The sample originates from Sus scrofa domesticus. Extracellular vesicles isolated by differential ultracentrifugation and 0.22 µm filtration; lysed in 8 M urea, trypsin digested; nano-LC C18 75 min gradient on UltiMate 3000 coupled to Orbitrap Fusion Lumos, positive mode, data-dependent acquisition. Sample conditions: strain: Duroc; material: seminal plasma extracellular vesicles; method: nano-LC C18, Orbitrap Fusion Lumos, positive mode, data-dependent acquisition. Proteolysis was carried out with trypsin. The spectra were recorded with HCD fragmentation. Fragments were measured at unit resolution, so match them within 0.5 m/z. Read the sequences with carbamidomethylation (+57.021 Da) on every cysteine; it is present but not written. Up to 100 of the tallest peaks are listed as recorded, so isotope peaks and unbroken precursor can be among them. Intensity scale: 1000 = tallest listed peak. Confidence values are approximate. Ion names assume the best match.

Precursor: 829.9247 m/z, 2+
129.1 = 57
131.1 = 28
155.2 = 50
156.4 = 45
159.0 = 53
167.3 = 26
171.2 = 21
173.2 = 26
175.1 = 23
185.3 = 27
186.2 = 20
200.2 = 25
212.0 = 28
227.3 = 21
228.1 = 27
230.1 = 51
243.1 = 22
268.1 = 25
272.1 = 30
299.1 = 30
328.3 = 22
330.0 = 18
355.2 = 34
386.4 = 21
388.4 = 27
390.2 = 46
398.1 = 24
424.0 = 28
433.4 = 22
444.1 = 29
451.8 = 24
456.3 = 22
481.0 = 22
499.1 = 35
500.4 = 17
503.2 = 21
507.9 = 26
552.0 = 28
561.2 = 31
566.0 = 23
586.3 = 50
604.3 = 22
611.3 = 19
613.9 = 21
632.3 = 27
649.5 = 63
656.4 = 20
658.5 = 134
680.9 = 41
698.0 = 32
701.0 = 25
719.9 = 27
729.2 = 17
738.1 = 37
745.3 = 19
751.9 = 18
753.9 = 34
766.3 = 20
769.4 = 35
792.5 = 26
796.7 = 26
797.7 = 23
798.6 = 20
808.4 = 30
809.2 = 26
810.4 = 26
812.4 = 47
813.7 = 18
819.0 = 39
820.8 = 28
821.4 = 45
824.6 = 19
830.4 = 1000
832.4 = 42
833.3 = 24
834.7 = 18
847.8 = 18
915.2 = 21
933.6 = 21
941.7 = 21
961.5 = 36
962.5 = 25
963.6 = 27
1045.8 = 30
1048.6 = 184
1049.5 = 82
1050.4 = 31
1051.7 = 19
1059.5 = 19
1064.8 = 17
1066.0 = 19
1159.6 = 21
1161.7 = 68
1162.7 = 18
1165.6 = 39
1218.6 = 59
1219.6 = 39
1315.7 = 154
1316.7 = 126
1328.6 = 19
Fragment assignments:
- 175.1: y1+ +R
- 272.1: y2+ +P
- 561.2: y5+ +TST
- 632.3: y6+ +A
- 745.3: y7+ +L
- 832.4: y8+ +S
- 961.5: y9+ +E
- 1048.6: y10+ +S
- 1161.7: y11+ +L
- 1218.6: y12+ +G
- 1315.7: y13+ +P
- 658.5: y13++
- 159.0: b2+ +SA
- 230.1: b3+ +A
- 611.3: b7+
- 355.2: y3-H2O+
- 649.5: y13-H2O++
- 131.1: a2+
- 833.3: y8+ M+1
- 962.5: y9+ M+1
- 1049.5: y10+ M+1
- 1162.7: y11+ M+1
- 1219.6: y12+ M+1
- 1316.7: y13+ M+1
Ranked matches: {"SAANPGLSESLATSTPR": 0.99}
Modifications: none; Chemical formula: C68H115N21O27; Precursor error: +4.7 ppm; Matched intensity: 31%; Backbone bonds with an ion: 13 of 16; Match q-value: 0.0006; Observed mass: 1657.835 Da; Order taken from the database: S1-A2, T13-T15